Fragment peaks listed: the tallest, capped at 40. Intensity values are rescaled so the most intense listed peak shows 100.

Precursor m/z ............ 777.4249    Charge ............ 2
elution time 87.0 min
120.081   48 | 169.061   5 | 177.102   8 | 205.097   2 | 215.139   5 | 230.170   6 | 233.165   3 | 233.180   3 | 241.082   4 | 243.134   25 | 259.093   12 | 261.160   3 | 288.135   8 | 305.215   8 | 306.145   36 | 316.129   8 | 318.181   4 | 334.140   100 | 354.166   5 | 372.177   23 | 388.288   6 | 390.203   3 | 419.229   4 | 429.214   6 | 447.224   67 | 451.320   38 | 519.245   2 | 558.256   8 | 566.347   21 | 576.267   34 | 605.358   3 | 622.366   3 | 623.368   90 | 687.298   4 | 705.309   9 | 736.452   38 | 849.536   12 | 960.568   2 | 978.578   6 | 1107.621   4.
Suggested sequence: [Acetyl]-SGFLEELLGDK[TMTpro], secure
Modifications: acetylation on the N-terminus and a TMTpro tag on K11 | Chemical formula: C64[13C]7H113N13[15N]2O23 | Calculated mass: 1552.8309 Da | Precursor error: +2.8 ppm | Explained intensity: 96% | Cleavages seen: 8 of 10 | Precursor neutral mass: 1552.835 Da | Order not fixed by the main ion series: S1-F3
Ion assignments: 451.320 -> y1+ +K[TMTpro], 566.347 -> y2+ +D, 623.368 -> y3+ +G, 736.452 -> y4+ +L, 849.536 -> y5+ +L, 978.578 -> y6+ +E, 1107.621 -> y7+ +E, 334.140 -> b3+ +[Acetyl]-SGF, 447.224 -> b4+ +L, 576.267 -> b5+ +E, 705.309 -> b6+ +E, 605.358 -> y3-H2O+, 960.568 -> y6-H2O+, 169.061 -> b2-H2O+, 316.129 -> b3-H2O+, 429.214 -> b4-H2O+, 558.256 -> b5-H2O+, 687.298 -> b6-H2O+, 306.145 -> a3+, 419.229 -> a4+, 177.102 -> int. GF-CO, 205.097 -> int. GF, 215.139 -> int. LE-CO, 233.165 -> int. FL-CO, 241.082 -> int. EE-H2O, 243.134 -> int. LE, 259.093 -> int. EE, 261.160 -> int. FL, 318.181 -> int. GFL, 354.166 -> int. LEE-H2O, 372.177 -> int. LEE, 390.203 -> int. FLE, 519.245 -> int. FLEE, 120.081 -> Imm-F, 305.215 -> intact tag

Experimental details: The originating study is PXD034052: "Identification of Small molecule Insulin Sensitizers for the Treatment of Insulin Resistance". The sample analysed here came from Mus musculus. The sample: multiplex: pooled TMTpro-16plex channels of mixed experimental conditions. Proteins were digested with trypsin. The mass spectrometer used was Orbitrap Eclipse, with HCD as the fragmentation method.